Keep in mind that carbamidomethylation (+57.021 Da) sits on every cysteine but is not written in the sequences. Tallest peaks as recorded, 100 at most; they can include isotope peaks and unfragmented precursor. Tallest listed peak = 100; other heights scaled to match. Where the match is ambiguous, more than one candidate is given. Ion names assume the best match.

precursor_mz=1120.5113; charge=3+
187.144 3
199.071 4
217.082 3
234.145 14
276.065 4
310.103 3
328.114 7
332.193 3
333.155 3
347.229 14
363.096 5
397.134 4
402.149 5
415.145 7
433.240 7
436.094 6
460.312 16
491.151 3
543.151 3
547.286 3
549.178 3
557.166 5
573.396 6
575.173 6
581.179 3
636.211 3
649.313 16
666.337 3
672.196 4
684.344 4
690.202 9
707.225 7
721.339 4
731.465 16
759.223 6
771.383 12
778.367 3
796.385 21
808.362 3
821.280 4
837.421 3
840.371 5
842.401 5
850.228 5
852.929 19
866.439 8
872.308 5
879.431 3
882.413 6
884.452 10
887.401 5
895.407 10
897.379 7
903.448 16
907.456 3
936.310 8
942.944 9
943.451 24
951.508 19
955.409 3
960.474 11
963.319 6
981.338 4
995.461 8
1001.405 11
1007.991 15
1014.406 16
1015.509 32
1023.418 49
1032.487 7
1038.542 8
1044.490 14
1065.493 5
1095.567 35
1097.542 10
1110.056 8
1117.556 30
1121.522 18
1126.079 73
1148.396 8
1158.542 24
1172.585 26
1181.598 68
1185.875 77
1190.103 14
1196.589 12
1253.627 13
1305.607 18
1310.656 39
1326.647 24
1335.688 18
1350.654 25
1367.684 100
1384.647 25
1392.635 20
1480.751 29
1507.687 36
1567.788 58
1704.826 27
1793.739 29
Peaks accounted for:
- 234.145: y2
- 347.229: y3
- 460.312: y4
- 573.396: y5
- 731.465: y7
- 951.508: y9
- 1038.542: y10
- 1095.567: y11
- 1253.627: y13
- 1310.656: y14
- 1367.684: y15
- 684.344: y15²⁺
- 1480.751: y16
- 1567.788: y17
- 1704.826: y18
- 852.929: y18²⁺
- 903.448: y19²⁺
- 1097.542: y22²⁺
- 1126.079: y23²⁺
- 1190.103: y24²⁺
- 1326.647: y26²⁺
- 1507.687: y29²⁺
- 217.082: b2
- 981.338: b8
- 1350.654: y15-NH3
- 1015.509: y21-NH3²⁺
- 1117.556: y23-NH3²⁺
- 1181.598: y24-NH3²⁺
- 199.071: b2-H2O
- 328.114: b3-H2O
- 415.145: b4-H2O
- 575.173: b5-H2O
- 690.202: b6-H2O
- 850.228: b7-H2O
- 963.319: b8-H2O
- 1148.396: b10-H2O
- 276.065: internal CD
- 333.155: internal QGF
- 363.096: internal SCD
- 436.094: internal CDC
- 549.178: internal CDCL
Suggested sequence: ESESCDCLQGFQLTHSLGGGTGSGM[Dioxidation]GTLLISK (0.90)
Elemental formula: C137H223N39O53S3
Error: +0.2 ppm
Intensity explained: 56%
Bonds covered: 21 of 31
Order taken from the database: E1-S2, S4-D6, C7-L8, F11-L13, G20-T21, G24-M25, G26-T27, S31-K32

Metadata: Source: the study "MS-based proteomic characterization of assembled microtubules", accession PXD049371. The sample was prepared from Bos taurus. The study examines whether GDP-tubulin can assemble into microtubules. Proteomics compares the protein content of tubulin purified from bovine brain (Total) with microtubules grown from stable GMPCPP seeds in the presence of GDP-tubulin or GTP-tubulin. The sample was digested using trypsin. Measurements were performed with Q Exactive HF as the instrument.